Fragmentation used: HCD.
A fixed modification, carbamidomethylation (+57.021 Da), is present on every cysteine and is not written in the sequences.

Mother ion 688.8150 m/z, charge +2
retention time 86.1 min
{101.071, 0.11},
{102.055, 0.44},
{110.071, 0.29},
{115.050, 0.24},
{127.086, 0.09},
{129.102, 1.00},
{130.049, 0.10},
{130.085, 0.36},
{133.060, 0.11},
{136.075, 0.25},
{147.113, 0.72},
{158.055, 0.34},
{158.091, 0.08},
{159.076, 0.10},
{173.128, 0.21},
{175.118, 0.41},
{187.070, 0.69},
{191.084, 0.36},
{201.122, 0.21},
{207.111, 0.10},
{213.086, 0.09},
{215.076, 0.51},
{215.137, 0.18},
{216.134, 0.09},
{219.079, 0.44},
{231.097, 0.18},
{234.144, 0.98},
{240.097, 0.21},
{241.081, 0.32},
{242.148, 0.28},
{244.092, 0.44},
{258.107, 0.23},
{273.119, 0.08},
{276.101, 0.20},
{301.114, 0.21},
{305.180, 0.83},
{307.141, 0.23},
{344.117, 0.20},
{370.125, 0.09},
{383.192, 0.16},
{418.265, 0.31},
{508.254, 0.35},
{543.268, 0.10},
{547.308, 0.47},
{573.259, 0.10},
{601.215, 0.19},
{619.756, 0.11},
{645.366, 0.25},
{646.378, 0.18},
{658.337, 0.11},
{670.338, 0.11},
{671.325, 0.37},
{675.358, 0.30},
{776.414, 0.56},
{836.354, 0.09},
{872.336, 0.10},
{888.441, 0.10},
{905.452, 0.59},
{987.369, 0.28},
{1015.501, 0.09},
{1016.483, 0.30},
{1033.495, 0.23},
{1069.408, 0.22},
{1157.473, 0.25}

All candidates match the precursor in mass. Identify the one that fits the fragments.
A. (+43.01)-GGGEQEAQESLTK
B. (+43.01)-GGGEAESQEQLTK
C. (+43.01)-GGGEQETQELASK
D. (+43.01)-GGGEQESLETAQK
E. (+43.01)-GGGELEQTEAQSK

C
The number of matched b and y ions is 7 for A, 4 for B, 12 for C, 7 for D and 5 for E.

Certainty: secure, 99%
Assigned peaks: 101.07 (Q immonium), 102.06 (E immonium), 115.05 (GG internal), 129.10 (y1-H2O), 130.09 (y1-NH3), 147.11 (y1), 158.06 (b2), 159.08 (AS internal), 187.07 (GE internal), 213.09 (ET-H2O internal), 215.08 (b3), 216.13 (y2-H2O), 231.10 (ET internal), 234.14 (y2), 240.10 (EQ-H2O internal), 244.09 (GGE internal), 258.11 (EQ internal), 305.18 (y3), 344.12 (b4), 418.27 (y4), 508.25 (y9-H2O²⁺), 547.31 (y5), 573.26 (y10-NH3²⁺), 601.22 (b6), 658.34 (y6-NH3), 675.36 (y6), 776.41 (y7), 888.44 (y8-NH3), 905.45 (y8), 1015.50 (y9-H2O), 1016.48 (y9-NH3), 1033.50 (y9)